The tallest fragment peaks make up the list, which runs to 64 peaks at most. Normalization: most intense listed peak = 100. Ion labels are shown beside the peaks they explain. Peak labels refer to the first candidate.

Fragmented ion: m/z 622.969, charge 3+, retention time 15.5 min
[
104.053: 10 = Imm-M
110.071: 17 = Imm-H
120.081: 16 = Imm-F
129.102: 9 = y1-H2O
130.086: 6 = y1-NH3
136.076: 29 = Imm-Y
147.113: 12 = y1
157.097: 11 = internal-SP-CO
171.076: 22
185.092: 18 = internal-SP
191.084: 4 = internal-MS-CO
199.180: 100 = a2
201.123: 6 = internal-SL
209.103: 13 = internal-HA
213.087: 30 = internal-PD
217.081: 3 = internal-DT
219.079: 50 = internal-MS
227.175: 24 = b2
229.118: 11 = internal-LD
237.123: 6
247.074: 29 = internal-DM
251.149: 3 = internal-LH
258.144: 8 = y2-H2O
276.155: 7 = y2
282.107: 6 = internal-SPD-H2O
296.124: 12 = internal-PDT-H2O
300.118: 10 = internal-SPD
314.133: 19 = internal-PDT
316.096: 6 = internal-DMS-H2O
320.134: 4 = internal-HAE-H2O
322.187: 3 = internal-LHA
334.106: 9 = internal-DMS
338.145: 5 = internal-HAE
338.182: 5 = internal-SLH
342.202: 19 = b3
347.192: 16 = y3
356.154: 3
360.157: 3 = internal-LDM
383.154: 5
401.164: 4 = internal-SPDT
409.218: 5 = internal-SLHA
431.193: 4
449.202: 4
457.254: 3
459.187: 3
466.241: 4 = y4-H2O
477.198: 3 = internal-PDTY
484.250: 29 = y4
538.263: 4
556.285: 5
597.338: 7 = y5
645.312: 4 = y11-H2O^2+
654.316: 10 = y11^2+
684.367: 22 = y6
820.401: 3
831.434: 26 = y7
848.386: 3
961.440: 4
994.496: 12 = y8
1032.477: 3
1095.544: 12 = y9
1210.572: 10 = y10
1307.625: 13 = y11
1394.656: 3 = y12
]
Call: LLDMSPDTYFSLHAEK (99%)
Mods: none
Chemical formula: C84H127N19O27S
Monoisotopic mass: 1865.8870 Da
Explained intensity: 91%
Measured neutral mass: 1865.885 Da
Order not fixed by the main ion series: none

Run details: Proteins were cut into peptides with trypsin. Recorded on Q Exactive.